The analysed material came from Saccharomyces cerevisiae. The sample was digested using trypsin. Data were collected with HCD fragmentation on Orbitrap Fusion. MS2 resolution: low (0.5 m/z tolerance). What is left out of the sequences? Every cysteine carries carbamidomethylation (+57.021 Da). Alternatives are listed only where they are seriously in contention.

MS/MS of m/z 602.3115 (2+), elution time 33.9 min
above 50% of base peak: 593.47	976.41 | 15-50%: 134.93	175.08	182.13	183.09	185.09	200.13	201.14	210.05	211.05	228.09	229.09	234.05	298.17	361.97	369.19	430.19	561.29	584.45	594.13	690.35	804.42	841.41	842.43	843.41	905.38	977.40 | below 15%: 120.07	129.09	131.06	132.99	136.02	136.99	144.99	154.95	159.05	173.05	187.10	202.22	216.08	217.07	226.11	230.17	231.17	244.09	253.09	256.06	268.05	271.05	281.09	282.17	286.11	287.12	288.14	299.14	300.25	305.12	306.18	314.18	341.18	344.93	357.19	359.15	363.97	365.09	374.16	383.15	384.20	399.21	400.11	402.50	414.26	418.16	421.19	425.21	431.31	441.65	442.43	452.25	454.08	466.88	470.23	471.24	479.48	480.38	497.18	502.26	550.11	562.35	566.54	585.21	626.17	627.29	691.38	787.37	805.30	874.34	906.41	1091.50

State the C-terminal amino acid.
R, arginine.

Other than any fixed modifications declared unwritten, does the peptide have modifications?
No reportable modification.

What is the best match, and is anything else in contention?
QVATNEMAALR, 99%

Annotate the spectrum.
y_1 (175.08), y_2 (288.14), y_3 (359.15), y_4 (430.19), y_5 (561.29), y_6 (690.35), y_7 (804.42), y_8 (905.38), y_9 (976.41), b_2 (228.09), b_3 (299.14), b_4 (400.11), y_3-H2O (341.18), y_7-NH3 (787.37), b_2-H2O (210.05), b_3-NH3 (282.17), b_4-NH3 (383.15), b_5-NH3 (497.18), b_6-NH3 (626.17), a_2 (200.13), precursor-H2O++ (593.47), y_4 isotope (431.31), y_5 isotope (562.35), y_6 isotope (691.38), y_7 isotope (805.30), y_8 isotope (906.41), y_9 isotope (977.40)

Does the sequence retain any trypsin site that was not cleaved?
There are none.